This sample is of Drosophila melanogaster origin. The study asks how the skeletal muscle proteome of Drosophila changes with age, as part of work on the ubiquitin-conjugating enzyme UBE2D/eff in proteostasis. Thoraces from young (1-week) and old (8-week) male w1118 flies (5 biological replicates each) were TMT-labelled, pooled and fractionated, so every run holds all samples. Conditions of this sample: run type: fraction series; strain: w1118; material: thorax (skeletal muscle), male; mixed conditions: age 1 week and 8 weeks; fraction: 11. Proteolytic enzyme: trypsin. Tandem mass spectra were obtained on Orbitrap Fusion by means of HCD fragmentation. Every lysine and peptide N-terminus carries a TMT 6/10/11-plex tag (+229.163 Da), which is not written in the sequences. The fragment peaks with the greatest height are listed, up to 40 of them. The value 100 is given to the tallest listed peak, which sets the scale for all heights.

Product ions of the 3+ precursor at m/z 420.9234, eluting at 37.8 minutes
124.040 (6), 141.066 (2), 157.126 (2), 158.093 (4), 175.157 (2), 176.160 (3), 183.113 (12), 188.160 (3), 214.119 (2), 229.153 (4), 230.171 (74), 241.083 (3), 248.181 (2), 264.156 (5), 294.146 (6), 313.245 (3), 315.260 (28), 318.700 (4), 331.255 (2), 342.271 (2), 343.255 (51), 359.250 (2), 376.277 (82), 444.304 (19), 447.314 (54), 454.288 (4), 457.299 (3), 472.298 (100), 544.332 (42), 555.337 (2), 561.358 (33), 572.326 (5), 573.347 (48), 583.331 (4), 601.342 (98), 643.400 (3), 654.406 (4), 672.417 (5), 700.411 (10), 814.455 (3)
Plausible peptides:
1. IEEVNAK: 99%
Formula: C50[13C]8H99N11[15N]2O17; Monoisotopic mass: 1259.7491 Da; Error: -0.6 ppm; Bonds covered: 6 of 6; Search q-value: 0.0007; Source protein: Hulk, isoform F (hlk, E1JGY6); Organism: Drosophila melanogaster
Fragment annotation: 376.277: y(1) +K, 447.314: y(2) +A, 561.358: y(3) +N, 343.255: b(1) +I, 472.298: b(2) +E, 601.342: b(3) +E, 700.411: b(4) +V, 814.455: b(5) +N, 359.250: y(1)-NH3, 544.332: y(3)-NH3, 643.400: y(4)-NH3, 454.288: b(2)-H2O, 583.331: b(3)-H2O, 315.260: a(1), 444.304: a(2), 573.347: a(3), 672.417: a(4), 214.119: int. VN, 230.171: cleaved tag